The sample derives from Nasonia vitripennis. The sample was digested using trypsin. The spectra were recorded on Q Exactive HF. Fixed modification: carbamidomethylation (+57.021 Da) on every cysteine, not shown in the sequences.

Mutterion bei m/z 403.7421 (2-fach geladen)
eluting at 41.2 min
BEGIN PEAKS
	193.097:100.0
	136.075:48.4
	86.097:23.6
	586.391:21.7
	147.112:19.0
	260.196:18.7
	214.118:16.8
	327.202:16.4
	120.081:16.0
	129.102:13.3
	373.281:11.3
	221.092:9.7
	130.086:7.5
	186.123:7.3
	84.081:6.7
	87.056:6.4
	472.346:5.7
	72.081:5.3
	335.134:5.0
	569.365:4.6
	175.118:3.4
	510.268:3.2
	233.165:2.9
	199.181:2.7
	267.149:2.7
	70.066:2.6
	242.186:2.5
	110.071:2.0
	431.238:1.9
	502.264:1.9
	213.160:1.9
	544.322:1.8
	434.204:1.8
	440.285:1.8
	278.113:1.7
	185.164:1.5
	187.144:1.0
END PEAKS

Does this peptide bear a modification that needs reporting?
None to report.

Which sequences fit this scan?
GYNVILK
Confidence: 99%

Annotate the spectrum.
72.081 is V immonium, 84.081 is K-NH3 immonium, 86.097 is L/I immonium, 87.056 is N immonium, 129.102 is y1-H2O, 130.086 is y1-NH3, 136.075 is Y immonium, 147.112 is y1, 185.164 is int VI-CO, 186.123 is int NV-CO, 193.097 is a2, 213.160 is int VI, 214.118 is int NV, 221.092 is b2, 242.186 is y2-H2O, 260.196 is y2, 278.113 is int YN, 327.202 is int NVI, 335.134 is b3, 373.281 is y3, 434.204 is b4, 440.285 is int NVIL, 472.346 is y4, 569.365 is y5-NH3, 586.391 is y5

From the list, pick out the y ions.
y1, y2, y3, y4 and y5.